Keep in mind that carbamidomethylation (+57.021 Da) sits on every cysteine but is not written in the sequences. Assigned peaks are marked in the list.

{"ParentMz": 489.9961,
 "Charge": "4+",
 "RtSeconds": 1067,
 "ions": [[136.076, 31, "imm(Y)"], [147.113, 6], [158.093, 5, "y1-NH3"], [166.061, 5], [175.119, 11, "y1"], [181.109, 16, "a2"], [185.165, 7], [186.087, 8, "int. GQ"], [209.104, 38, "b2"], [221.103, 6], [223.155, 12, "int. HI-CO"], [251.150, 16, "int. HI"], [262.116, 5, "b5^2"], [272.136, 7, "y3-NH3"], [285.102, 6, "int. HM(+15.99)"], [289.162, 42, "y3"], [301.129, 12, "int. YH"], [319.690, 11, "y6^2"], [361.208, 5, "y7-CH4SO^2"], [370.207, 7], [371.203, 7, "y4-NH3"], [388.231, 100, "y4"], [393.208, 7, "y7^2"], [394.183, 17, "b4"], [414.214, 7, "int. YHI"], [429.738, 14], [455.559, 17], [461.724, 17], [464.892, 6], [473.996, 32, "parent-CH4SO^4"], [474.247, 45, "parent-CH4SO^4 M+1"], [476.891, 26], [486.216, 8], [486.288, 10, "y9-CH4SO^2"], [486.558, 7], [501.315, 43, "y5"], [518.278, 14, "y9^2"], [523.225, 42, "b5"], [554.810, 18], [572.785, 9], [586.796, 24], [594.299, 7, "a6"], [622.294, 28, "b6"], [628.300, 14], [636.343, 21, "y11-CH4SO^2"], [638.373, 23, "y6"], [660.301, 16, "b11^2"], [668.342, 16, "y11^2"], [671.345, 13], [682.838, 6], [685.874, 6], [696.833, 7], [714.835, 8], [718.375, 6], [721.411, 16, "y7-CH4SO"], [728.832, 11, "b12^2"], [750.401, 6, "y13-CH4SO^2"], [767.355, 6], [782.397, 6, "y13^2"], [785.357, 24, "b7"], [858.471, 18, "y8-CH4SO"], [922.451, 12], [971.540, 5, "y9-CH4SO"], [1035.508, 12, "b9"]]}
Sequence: HAGQEVYHIHM(+15.99)HLVGGR
Estimated probability: 99%
Mods: oxidation on M11
Monoisotopic mass: 1955.9537 Da
Matched intensity: 75%
Bond coverage: 13 of 16
Precursor neutral mass: 1955.955 Da
Order taken from the database: H1-A2, G3-Q4

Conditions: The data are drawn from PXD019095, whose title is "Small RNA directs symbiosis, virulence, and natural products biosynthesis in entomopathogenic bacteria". The sample was prepared from Photorhabdus laumondii. Proteolysis: trypsin. Acquired on Q Exactive.